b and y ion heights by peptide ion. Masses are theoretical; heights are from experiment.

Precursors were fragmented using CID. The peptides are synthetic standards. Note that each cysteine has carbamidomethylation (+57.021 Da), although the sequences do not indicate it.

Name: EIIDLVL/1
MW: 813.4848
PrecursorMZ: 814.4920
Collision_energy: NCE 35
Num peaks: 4
471.245 130 b4
572.365 10 y5
584.329 270 b5
683.397 999 b6

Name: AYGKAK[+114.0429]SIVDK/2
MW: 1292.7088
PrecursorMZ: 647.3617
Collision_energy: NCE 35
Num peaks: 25
235.108 40 b2
262.140 300 y2
292.129 20 b3
361.208 190 y3
402.235 50 y6^2
420.224 70 b4
437.753 20 y7^2
467.261 20 b8^2
474.292 120 y4
491.261 140 b5
501.801 280 y8^2
516.795 30 b9^2
530.311 999 y9^2
561.324 390 y5
574.309 70 b10^2
611.843 350 y10^2
733.399 290 b6
803.462 410 y6
820.431 70 b7
874.499 789 y7
933.515 220 b8
1002.594 50 y8
1032.584 410 b9
1059.616 280 y9
1147.611 290 b10

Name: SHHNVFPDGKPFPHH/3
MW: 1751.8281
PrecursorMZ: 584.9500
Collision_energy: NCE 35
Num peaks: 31
195.598 20 y3^2
225.098 160 b2
288.138 20 b5^2
293.136 10 y2
317.658 30 y5^2
361.672 40 b6^2
362.157 50 b3
381.706 20 y6^2
390.188 80 y3
410.198 200 b7^2
467.730 30 y8^2
476.200 50 b4
496.223 30 b9^2
516.257 190 y9^2
537.257 30 y4
560.270 110 b10^2
575.268 200 b5
589.791 20 y10^2
634.310 450 y5
639.325 30 y11^2
682.331 30 b12^2
696.346 220 y12^2
722.337 260 b6
762.405 80 y6
764.876 999 y13^2
799.387 410 b14^2
819.390 60 b7
934.453 170 y8
991.438 30 b9
1031.506 110 y9
1178.574 20 y10

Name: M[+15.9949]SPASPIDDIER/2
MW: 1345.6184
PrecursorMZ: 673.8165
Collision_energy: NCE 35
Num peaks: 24
235.075 80 b2
304.162 20 y2
403.165 60 b4
417.246 40 y3
429.222 20 y7^2
472.738 190 y8^2
490.197 110 b5
508.256 10 y9^2
532.273 70 y4
556.783 999 y10^2
587.249 30 b6
600.299 40 y11^2
647.299 80 y5
700.333 30 b7
760.384 20 y6
815.360 30 b8
857.436 649 y7
930.387 30 b9
944.468 250 y8
1015.505 50 y9
1043.471 20 b10
1112.558 480 y10
1172.514 30 b11
1199.590 30 y11

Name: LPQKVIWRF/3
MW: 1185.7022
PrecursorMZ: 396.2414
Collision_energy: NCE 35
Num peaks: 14
166.086 80 y1
211.144 20 b2
311.179 20 y4^2
322.187 20 y2
340.229 40 b6^2
360.713 10 y5^2
467.298 10 b4
488.790 80 y7^2
508.267 70 y3
511.319 30 b8^2
537.316 999 y8^2
566.366 20 b5
621.351 30 y4
720.419 10 y5